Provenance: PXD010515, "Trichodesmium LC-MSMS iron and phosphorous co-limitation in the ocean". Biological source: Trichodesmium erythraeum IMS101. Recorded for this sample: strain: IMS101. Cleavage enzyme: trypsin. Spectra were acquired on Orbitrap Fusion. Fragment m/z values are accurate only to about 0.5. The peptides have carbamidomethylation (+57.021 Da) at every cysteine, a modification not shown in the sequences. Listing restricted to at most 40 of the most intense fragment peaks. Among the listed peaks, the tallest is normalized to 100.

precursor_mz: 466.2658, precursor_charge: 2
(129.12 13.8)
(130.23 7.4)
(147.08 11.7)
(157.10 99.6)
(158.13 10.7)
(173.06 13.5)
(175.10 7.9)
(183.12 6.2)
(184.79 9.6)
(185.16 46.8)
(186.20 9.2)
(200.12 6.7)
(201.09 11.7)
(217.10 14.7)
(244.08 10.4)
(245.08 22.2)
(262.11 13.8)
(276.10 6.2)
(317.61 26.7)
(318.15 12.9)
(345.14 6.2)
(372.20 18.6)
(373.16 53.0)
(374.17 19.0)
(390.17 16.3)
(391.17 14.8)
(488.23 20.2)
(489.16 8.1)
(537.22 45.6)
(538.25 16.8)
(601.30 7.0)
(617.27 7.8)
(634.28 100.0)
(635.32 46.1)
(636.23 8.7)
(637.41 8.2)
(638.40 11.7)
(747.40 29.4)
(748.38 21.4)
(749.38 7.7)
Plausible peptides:
  AILPFQDK (near certain)
PTMs: none; Molecular formula: C44H70N10O12; Calculated mass: 930.5175 Da; Matched intensity: 72%; Bonds covered: 6 of 7; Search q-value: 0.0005; Precursor neutral mass: 930.517 Da; Order not fixed by the main ion series: A1-I2
Matched peaks:
147.08 → y1
262.11 → y2
390.17 → y3
537.22 → y4
634.28 → y5
317.61 → y5^2+
747.40 → y6
185.16 → b2
129.12 → y1-H2O
244.08 → y2-H2O
245.08 → y2-NH3
372.20 → y3-H2O
373.16 → y3-NH3
617.27 → y5-NH3
157.10 → a2
374.17 → y3-NH3 13C
538.25 → y4 13C
635.32 → y5 13C